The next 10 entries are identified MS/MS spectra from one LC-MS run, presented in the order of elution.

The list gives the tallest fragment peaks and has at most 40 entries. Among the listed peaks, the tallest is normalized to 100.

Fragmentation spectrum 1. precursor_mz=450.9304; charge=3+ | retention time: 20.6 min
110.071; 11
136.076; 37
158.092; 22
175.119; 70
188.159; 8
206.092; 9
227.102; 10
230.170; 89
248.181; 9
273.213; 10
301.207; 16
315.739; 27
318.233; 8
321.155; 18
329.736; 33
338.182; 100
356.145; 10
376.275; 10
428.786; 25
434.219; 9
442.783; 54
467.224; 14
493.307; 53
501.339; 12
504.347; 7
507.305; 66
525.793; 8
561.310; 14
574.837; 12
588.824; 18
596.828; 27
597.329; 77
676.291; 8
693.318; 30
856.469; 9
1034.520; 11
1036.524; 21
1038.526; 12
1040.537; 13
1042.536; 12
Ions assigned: [(175.119, "y1 +R"), (338.182, "y2 +Y"), (467.224, "y3 +E"), (693.318, "y5 +PE"), (525.793, "y6++ +K[TMT6plex]"), (301.207, "b1 +[TMT6plex]-A"), (329.736, "b2++ +K[TMT6plex]"), (442.783, "b4++ +PE"), (507.305, "b5++ +E"), (158.092, "y1-NH3"), (321.155, "y2-NH3"), (676.291, "y5-NH3"), (273.213, "a1"), (227.102, "PE internal"), (356.145, "PEE internal"), (136.076, "imm. Y"), (230.170, "tag ion")]
Interpretation: [TMT6plex]-AK[TMT6plex]PEEYR
Confidence in the match: 98%

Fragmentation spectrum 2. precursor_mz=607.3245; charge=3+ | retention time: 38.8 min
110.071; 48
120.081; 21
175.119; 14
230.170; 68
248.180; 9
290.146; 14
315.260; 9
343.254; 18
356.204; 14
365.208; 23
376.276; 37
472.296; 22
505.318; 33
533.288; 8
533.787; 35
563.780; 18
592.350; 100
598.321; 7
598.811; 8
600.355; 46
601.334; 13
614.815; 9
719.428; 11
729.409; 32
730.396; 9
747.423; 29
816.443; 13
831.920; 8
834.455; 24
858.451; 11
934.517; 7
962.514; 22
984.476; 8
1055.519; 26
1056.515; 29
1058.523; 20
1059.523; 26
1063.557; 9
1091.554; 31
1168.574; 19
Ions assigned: [(376.276, "y1 +K[TMT6plex]"), (505.318, "y2 +E"), (592.350, "y3 +S"), (729.409, "y4 +H"), (365.208, "y4++"), (858.451, "y5 +E"), (343.254, "b1 +[TMT6plex]-I"), (472.296, "b2 +E"), (600.355, "b3 +Q"), (747.423, "b4 +F"), (834.455, "b5 +S"), (962.514, "b6 +Q"), (1091.554, "b7 +E"), (614.815, "b8++ +H"), (356.204, "y4-H2O++"), (1056.515, "y7-NH3"), (730.396, "b4-NH3"), (816.443, "b5-H2O"), (315.260, "a1"), (719.428, "a4"), (934.517, "a6"), (1063.557, "a7"), (110.071, "imm. H"), (120.081, "imm. F"), (230.170, "tag ion")]
Interpretation: [TMT6plex]-IEQFSQEHSEK[TMT6plex]
Confidence in the match: 99%

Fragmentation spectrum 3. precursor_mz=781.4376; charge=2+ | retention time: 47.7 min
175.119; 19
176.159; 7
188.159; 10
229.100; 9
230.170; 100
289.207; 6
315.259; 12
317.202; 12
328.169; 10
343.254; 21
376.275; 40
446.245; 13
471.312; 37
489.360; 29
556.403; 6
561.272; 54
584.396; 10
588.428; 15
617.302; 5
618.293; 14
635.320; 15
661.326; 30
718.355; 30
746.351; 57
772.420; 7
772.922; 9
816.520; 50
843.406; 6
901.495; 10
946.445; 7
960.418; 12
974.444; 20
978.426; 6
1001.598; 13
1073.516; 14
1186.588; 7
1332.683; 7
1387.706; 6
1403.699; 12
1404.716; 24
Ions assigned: [(376.275, "y1 +K[TMT6plex]"), (489.360, "y2 +L"), (588.428, "y3 +V"), (816.520, "y5 +PM"), (1001.598, "y7 +GQ"), (317.202, "b1 +[TMT6plex]-S"), (446.245, "b2 +E"), (561.272, "b3 +D"), (618.293, "b4 +G"), (746.351, "b5 +Q"), (843.406, "b6 +P"), (974.444, "b7 +M"), (1073.516, "b8 +V"), (1186.588, "b9 +L"), (289.207, "a1"), (718.355, "a5"), (946.445, "a7"), (772.922, "prec-NH3++"), (229.100, "PM internal"), (328.169, "PMV internal"), (230.170, "tag ion")]
Interpretation: [TMT6plex]-SEDGQPMVLK[TMT6plex]
Confidence in the match: 99%

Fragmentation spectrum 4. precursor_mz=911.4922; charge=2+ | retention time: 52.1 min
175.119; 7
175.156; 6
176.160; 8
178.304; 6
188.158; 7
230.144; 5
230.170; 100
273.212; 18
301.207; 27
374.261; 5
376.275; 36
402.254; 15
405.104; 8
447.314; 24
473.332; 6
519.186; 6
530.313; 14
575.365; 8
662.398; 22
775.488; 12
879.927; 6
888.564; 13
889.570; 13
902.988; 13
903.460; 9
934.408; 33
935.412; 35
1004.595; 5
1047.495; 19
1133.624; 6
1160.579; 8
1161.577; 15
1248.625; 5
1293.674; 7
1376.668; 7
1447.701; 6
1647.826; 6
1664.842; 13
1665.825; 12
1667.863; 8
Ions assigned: [(376.275, "y1 +K[TMT6plex]"), (447.314, "y2 +A"), (575.365, "y3 +Q"), (662.398, "y4 +S"), (775.488, "y5 +L"), (888.564, "y6 +L"), (301.207, "b1 +[TMT6plex]-A"), (402.254, "b2 +T"), (530.313, "b3 +Q"), (934.408, "b6 +C[Carbamidomethyl]ED"), (1047.495, "b7 +L"), (1160.579, "b8 +L"), (273.212, "a1"), (374.261, "a2"), (902.988, "prec-NH3++"), (405.104, "C[Carbamidomethyl]ED internal"), (519.186, "TQC[Carbamidomethyl]E internal"), (230.170, "tag ion"), (889.570, "y6 13C"), (935.412, "b6 13C")]
Interpretation: [TMT6plex]-ATQC[Carbamidomethyl]EDLLSQAK[TMT6plex]
Confidence in the match: 99%

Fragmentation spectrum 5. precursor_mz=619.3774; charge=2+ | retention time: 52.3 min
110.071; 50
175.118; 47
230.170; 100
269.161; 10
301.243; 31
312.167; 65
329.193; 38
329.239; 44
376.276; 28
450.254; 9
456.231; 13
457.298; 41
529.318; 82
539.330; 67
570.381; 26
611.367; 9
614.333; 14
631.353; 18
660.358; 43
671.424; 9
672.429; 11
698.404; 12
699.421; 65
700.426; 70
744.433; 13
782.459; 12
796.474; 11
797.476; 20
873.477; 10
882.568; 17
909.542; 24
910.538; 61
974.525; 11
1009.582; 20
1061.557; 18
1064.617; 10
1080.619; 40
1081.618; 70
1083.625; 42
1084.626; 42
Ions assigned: [(175.118, "y1 +R"), (329.193, "y3 +PG"), (539.330, "y5 +PI"), (329.239, "b1 +[TMT6plex]-V"), (457.298, "b2 +Q"), (570.381, "b3 +L"), (699.421, "b4 +E"), (796.474, "b5 +P"), (312.167, "y3-NH3"), (301.243, "a1"), (671.424, "a4"), (230.170, "tag ion")]
Interpretation: [TMT6plex]-VQLEPIPGR
Confidence in the match: 99%

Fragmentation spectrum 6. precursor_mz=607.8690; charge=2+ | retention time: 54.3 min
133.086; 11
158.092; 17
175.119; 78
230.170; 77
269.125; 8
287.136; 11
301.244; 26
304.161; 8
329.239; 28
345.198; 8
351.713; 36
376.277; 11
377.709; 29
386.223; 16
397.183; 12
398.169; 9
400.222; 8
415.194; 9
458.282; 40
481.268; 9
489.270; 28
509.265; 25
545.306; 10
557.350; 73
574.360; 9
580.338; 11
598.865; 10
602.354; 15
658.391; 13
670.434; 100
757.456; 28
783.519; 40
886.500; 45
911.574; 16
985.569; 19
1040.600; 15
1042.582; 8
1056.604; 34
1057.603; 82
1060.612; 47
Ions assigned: [(175.119, "y1 +R"), (304.161, "y2 +E"), (545.306, "y4 +IQ"), (658.391, "y5 +I"), (757.456, "y6 +V"), (886.500, "y7 +E"), (329.239, "b1 +[TMT6plex]-V"), (458.282, "b2 +E"), (557.350, "b3 +V"), (670.434, "b4 +I"), (783.519, "b5 +I"), (911.574, "b6 +Q"), (158.092, "y1-NH3"), (287.136, "y2-NH3"), (415.194, "y3-NH3"), (301.244, "a1"), (598.865, "prec-H2O++"), (230.170, "tag ion")]
Interpretation: [TMT6plex]-VEVIIQER
Confidence in the match: 99%

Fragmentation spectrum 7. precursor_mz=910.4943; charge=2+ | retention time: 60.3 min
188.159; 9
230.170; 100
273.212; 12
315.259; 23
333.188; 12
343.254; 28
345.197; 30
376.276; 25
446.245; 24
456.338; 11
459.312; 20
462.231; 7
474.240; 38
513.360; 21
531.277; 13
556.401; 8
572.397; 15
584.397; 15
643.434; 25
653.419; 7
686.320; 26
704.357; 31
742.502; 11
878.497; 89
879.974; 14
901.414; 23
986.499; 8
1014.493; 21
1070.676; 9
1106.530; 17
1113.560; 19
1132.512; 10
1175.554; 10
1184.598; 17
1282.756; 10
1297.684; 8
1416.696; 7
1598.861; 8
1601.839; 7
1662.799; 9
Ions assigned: [(376.276, "y1 +K[TMT6plex]"), (345.197, "b1 +[TMT6plex]-D"), (474.240, "b2 +E"), (686.320, "b4 +PD"), (901.414, "b6 +TN"), (1014.493, "b7 +L"), (1113.560, "b8 +V"), (1184.598, "b9 +A"), (1297.684, "b10 +L"), (459.312, "y2-CH4SO"), (572.397, "y3-CH4SO"), (643.434, "y4-CH4SO"), (742.502, "y5-CH4SO"), (1070.676, "y8-CH4SO"), (1282.756, "y10-CH4SO"), (446.245, "a2"), (986.499, "a7"), (878.497, "prec-CH4SO++"), (230.170, "tag ion")]
Interpretation: [TMT6plex]-DEPDTNLVALM[Oxidation]K[TMT6plex]
Confidence in the match: 99%

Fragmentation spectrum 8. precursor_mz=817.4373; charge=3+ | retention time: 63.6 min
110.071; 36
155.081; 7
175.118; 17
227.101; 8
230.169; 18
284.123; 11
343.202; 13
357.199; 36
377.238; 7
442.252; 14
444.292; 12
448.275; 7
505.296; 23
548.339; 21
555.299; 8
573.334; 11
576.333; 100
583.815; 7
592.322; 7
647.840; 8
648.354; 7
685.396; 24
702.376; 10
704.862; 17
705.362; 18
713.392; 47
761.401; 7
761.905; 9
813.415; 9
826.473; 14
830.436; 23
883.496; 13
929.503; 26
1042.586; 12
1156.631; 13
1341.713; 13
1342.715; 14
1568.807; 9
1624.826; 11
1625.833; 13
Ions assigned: [(175.118, "y1 +R"), (444.292, "y4 +VVA"), (573.334, "y5 +E"), (702.376, "y6 +E"), (830.436, "y7 +Q"), (929.503, "y8 +V"), (1042.586, "y9 +L"), (1156.631, "y10 +N"), (1341.713, "y12 +GQ"), (1624.826, "y15 +GPE"), (377.238, "b1 +[TMT6plex]-F"), (448.275, "b2 +A"), (505.296, "b3 +G"), (576.333, "b4 +A"), (713.392, "b5 +H"), (357.199, "b5++"), (826.473, "b6 +L"), (883.496, "b7 +G"), (442.252, "b7++"), (555.299, "b9++ +PE"), (583.815, "b10++ +G"), (647.840, "b11++ +Q"), (704.862, "b12++ +N"), (761.401, "b13++ +L"), (813.415, "y7-NH3"), (548.339, "a4"), (685.396, "a5"), (155.081, "GP internal"), (227.101, "PE internal"), (284.123, "GPE internal"), (110.071, "imm. H"), (230.169, "tag ion"), (705.362, "b12++ 13C"), (761.905, "b13++ 13C"), (1342.715, "y12 13C"), (1625.833, "y15 13C")]
Interpretation: [TMT6plex]-FAGAHLGPEGQNLVQEEVVAR
Confidence in the match: 99%

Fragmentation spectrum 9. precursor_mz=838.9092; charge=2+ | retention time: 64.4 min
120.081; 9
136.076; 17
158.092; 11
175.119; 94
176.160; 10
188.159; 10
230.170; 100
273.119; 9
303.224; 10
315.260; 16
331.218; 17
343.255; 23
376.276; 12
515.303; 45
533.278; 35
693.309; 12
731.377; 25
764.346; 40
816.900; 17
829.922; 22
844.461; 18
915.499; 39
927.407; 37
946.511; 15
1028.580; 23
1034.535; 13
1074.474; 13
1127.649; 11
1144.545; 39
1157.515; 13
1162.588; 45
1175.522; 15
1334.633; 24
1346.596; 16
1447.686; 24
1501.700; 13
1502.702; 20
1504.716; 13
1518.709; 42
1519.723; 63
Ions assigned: [(175.119, "y1 +R"), (1144.545, "y9"), (1346.596, "y11 +SD"), (331.218, "b1 +[TMT6plex]-T"), (533.278, "b3 +SD"), (693.309, "b4 +C[Carbamidomethyl]"), (764.346, "b5 +A"), (927.407, "b6 +Y"), (1074.474, "b7 +F"), (1175.522, "b8 +T"), (1502.702, "b11 +LVD"), (158.092, "y1-NH3"), (273.119, "y2-NH3"), (1157.515, "b8-H2O"), (303.224, "a1"), (120.081, "imm. F"), (136.076, "imm. Y"), (230.170, "tag ion")]
Interpretation: [TMT6plex]-TSDC[Carbamidomethyl]AYFTLVDR
Confidence in the match: 99%

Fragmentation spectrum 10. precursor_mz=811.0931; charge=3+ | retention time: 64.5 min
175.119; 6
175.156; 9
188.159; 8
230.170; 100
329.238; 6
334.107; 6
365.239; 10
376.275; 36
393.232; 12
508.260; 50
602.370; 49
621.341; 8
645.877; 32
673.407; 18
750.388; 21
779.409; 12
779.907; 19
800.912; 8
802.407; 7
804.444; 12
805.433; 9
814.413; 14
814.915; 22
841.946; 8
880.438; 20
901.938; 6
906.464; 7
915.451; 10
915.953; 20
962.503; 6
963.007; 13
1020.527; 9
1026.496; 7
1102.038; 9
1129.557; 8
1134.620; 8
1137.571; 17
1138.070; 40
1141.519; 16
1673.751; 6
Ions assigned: [(376.275, "y1 +K[TMT6plex]"), (602.370, "y3 +PE"), (673.407, "y4 +A"), (804.444, "y5 +M"), (645.877, "y7++ +K[TMT6plex]E"), (962.503, "y12++"), (393.232, "b1 +[TMT6plex]-Y"), (508.260, "b2 +D"), (621.341, "b3 +I"), (750.388, "b4 +E"), (1026.496, "b6 +FE"), (1141.519, "b7 +D"), (814.413, "b9++ +K[TMT6plex]E"), (915.451, "b11++ +MA"), (365.239, "a1"), (230.170, "tag ion"), (814.915, "b9++ 13C"), (915.953, "b11++ 13C"), (963.007, "y12++ 13C")]
Interpretation: [TMT6plex]-YDIEFEDK[TMT6plex]EMAPEK[TMT6plex]
Confidence in the match: 99%

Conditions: The study's record names Homo sapiens and Mus musculus. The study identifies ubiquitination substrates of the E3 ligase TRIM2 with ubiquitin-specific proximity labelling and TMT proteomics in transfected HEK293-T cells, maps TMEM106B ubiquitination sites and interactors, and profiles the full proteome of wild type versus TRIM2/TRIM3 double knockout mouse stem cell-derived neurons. Conditions of this sample: method: TMT isobaric labelling, high pH reversed-phase fractionation, nanoLC-MS/MS DDA; fraction: fraction 10. Proteolysis was carried out with trypsin. Method used for fragmentation: HCD.